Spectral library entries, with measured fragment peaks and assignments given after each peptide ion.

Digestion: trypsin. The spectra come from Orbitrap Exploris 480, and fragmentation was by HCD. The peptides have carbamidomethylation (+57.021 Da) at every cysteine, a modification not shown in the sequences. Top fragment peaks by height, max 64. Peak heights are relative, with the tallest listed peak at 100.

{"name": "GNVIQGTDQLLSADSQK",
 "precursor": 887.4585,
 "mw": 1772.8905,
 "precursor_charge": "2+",
 "mz": [101.071, 129.102, 147.113, 155.045, 172.072, 175.119, 185.165, 186.087, 213.159, 226.119, 242.150, 243.145, 271.140, 304.160, 339.203, 341.215, 354.177, 356.230, 362.203, 367.196, 382.171, 384.225, 399.200, 402.160, 477.231, 484.284, 495.259, 512.282, 513.193, 548.268, 569.300, 626.275, 635.300, 660.326, 661.334, 686.835, 695.842, 748.384, 752.381, 756.381, 853.447, 861.471, 862.459, 869.419, 870.402, 878.432, 878.929, 896.417, 972.510, 989.526, 1009.492, 1026.528, 1104.553, 1139.604, 1205.603, 1244.613, 1245.590, 1262.622, 1329.653, 1355.639, 1372.680, 1373.657, 1390.683, 1503.764],
 "intensity": [3, 3, 5, 3, 49, 7, 4, 2, 3, 5, 8, 17, 100, 4, 7, 2, 2, 7, 9, 3, 2, 22, 4, 3, 11, 3, 5, 5, 3, 11, 3, 5, 39, 3, 7, 4, 3, 21, 4, 2, 3, 12, 3, 5, 9, 2, 3, 2, 4, 10, 3, 4, 15, 2, 12, 7, 5, 79, 3, 5, 10, 37, 38, 13],
 "ion": ["Imm-Q", "y1-H2O", "y1", "b2-NH3", "b2", "", "internal VI-CO", "internal QG", "internal VI", "", "internal IQ", "a3", "b3", "", "", "", "", "a4", "y3", "b4-NH3", "", "b4", "", "internal QGTD", "y4", "a5", "", "b5", "", "y5", "b6", "", "y6", "", "", "y13-H2O++", "y13++", "y7", "y14++", "", "", "y8", "", "", "", "", "", "b9-NH3", "", "y9", "b10-NH3", "b10", "y10", "b11", "y11", "y12-H2O", "y12-NH3", "y12", "", "", "y13-H2O", "y13-NH3", "y13", "y14"]}
Probability correct: 0.90

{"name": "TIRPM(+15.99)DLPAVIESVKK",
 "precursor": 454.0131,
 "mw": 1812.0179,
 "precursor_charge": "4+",
 "mz": [102.055, 110.071, 120.081, 129.102, 130.086, 136.076, 141.102, 143.118, 147.113, 157.133, 169.097, 171.113, 173.128, 175.119, 185.128, 185.164, 187.108, 187.143, 201.123, 205.097, 215.102, 215.140, 268.164, 275.206, 294.147, 316.150, 351.668, 380.178, 385.197, 407.228, 408.227, 413.192, 418.738, 444.751, 461.307, 470.748, 485.800, 494.235, 506.286, 516.221, 522.262, 529.301, 590.351, 593.295, 601.323, 621.333, 628.367, 629.293, 631.293, 658.377, 678.359, 692.364, 694.383, 703.439, 704.451, 722.374, 730.352, 732.333, 759.346, 795.433, 802.511, 843.440, 873.546, 1011.533],
 "intensity": [10, 30, 52, 36, 9, 10, 14, 13, 19, 56, 25, 11, 8, 26, 27, 10, 100, 45, 8, 20, 35, 10, 9, 8, 8, 40, 11, 21, 11, 9, 13, 8, 7, 8, 18, 7, 18, 47, 8, 8, 10, 9, 27, 28, 7, 11, 17, 9, 24, 12, 23, 44, 13, 24, 9, 41, 26, 8, 10, 16, 13, 16, 10, 12],
 "ion": ["Imm-E", "", "", "y1-H2O", "y1-NH3", "", "", "", "y1", "", "", "", "", "", "", "", "", "a2", "", "", "", "b2", "internal PAV", "y2", "", "internal ESV", "", "", "", "", "", "", "", "", "y4", "b8++", "y9++", "", "", "internal RPM(+15.99)D", "", "", "y5", "", "", "", "", "", "", "", "", "", "", "y6", "", "", "b6", "", "", "", "y7", "b7", "y8", "b9"]}
Probability correct: 0.99

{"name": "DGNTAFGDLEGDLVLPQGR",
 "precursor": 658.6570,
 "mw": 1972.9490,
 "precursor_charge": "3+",
 "mz": [102.055, 104.053, 120.081, 157.134, 173.056, 173.129, 175.119, 185.165, 201.123, 213.160, 226.119, 229.130, 232.140, 243.134, 285.671, 286.139, 287.099, 302.098, 320.123, 344.148, 360.199, 370.134, 388.143, 396.152, 414.163, 415.181, 431.180, 439.243, 440.225, 441.171, 442.160, 457.251, 459.180, 562.251, 570.335, 587.225, 588.238, 589.228, 606.251, 669.404, 700.308, 734.299, 760.287, 761.275, 778.300, 781.375, 782.496, 805.331, 847.379, 873.372, 874.360, 891.383, 897.515, 954.536, 991.510, 1002.415, 1003.400, 1020.431, 1083.581, 1174.465, 1192.476, 1287.554, 1288.535, 1305.556],
 "intensity": [6, 2, 5, 2, 3, 2, 3, 5, 3, 4, 2, 14, 3, 2, 4, 4, 5, 2, 3, 2, 3, 4, 4, 2, 2, 3, 2, 2, 5, 8, 4, 100, 9, 3, 62, 4, 6, 5, 5, 40, 2, 8, 3, 2, 4, 3, 7, 2, 2, 4, 4, 4, 3, 12, 4, 2, 3, 4, 4, 4, 14, 3, 4, 6],
 "ion": ["Imm-E", "", "Imm-F", "", "b2", "", "y1", "internal LV-CO", "", "internal LV", "internal PQ", "y4++", "y2", "internal LE", "y5++", "internal GDL", "b3", "internal EGD", "internal FGD", "", "y3", "b4-H2O", "b4", "", "", "internal GDLE", "", "y4-H2O", "y4-NH3", "b5-H2O", "b5-NH3", "y4", "b5", "", "y5", "", "b6-H2O", "b6-NH3", "b6", "y6", "", "", "b8-H2O", "b8-NH3", "b8", "", "y7", "", "", "b9-H2O", "b9-NH3", "b9", "y8", "y9", "", "b10-H2O", "b10-NH3", "b10", "y10", "b12-H2O", "b12", "b13-H2O", "b13-NH3", "b13"]}
Probability correct: 0.99

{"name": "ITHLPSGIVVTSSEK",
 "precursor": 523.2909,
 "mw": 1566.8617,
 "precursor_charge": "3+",
 "mz": [101.071, 102.055, 110.071, 129.102, 131.081, 143.118, 147.113, 159.076, 171.149, 173.092, 173.129, 175.119, 176.103, 180.101, 186.087, 186.124, 187.071, 197.128, 199.144, 200.103, 201.087, 201.123, 204.134, 251.150, 258.109, 258.144, 259.141, 276.156, 287.134, 317.218, 322.187, 329.182, 352.197, 363.185, 396.243, 400.220, 430.302, 434.764, 437.288, 450.219, 465.281, 492.294, 514.784, 531.355, 551.265, 602.324, 620.353, 632.322, 645.393, 650.334, 688.380, 706.387, 734.391, 749.404, 758.476, 791.478, 801.459, 819.472, 845.425, 847.474, 869.514, 886.533, 918.539, 943.552],
 "intensity": [64, 6, 8, 20, 13, 6, 20, 40, 24, 13, 6, 7, 11, 6, 15, 6, 6, 9, 14, 6, 10, 8, 47, 6, 6, 7, 7, 6, 49, 24, 6, 8, 28, 11, 8, 6, 9, 10, 8, 32, 46, 13, 20, 11, 95, 10, 8, 8, 53, 100, 11, 58, 18, 58, 68, 7, 6, 69, 18, 11, 7, 14, 23, 13],
 "ion": ["", "Imm-E", "Imm-H", "y1-H2O", "", "", "y1", "", "internal VV-CO", "y3-H2O++", "internal VT-CO", "", "", "", "", "", "", "b2-H2O", "internal VV", "", "", "internal VT", "", "internal HL", "", "y2-H2O", "", "y2", "", "", "", "", "b3", "y3", "", "", "", "", "a4", "y4", "b4", "", "", "", "y5", "", "", "y6-H2O", "", "y6", "b7-H2O", "b7", "", "y7", "", "a8", "b8-H2O", "b8", "", "", "", "", "b9", ""]}
Probability correct: 0.90

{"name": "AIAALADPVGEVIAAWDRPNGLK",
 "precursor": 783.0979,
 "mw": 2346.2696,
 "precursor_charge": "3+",
 "mz": [120.081, 136.076, 147.113, 157.133, 159.092, 175.118, 185.128, 211.144, 231.115, 249.123, 256.165, 259.107, 273.135, 277.118, 299.208, 300.155, 301.128, 327.203, 373.150, 391.160, 398.239, 412.291, 440.286, 442.230, 456.245, 482.260, 532.234, 557.343, 558.344, 684.422, 760.344, 763.406, 781.409, 785.434, 786.437, 787.436, 852.456, 861.470, 898.522, 899.519, 900.523, 918.984, 936.473, 946.529, 954.503, 959.500, 985.538, 986.549, 987.552, 996.607, 997.622, 1011.046, 1046.565, 1047.549, 1056.554, 1082.085, 1083.063, 1127.598, 1172.627, 1173.637, 1240.683, 1287.684, 1339.742, 1525.802],
 "intensity": [7, 9, 6, 55, 14, 6, 49, 9, 5, 9, 63, 7, 8, 9, 10, 6, 8, 51, 14, 17, 10, 7, 10, 6, 5, 5, 6, 10, 10, 10, 6, 10, 6, 55, 98, 100, 6, 62, 7, 17, 20, 27, 6, 9, 38, 15, 19, 38, 43, 12, 6, 19, 13, 6, 14, 16, 8, 16, 7, 14, 14, 5, 8, 10],
 "ion": ["", "", "y1", "a2", "Imm-W", "", "b2", "", "", "", "b3", "", "", "", "y3-H2O", "internal LAD", "", "b4", "internal AWD", "", "", "a5", "b5", "", "", "internal PVGEV", "", "", "", "y6", "", "y14++", "", "", "", "", "y16-H2O++", "y16++", "", "", "", "y17++", "", "", "y18++", "", "", "", "", "", "", "y19++", "y20++", "", "y9", "y21++", "", "y10", "", "", "y11", "", "y12", "y14"]}
Probability correct: 0.99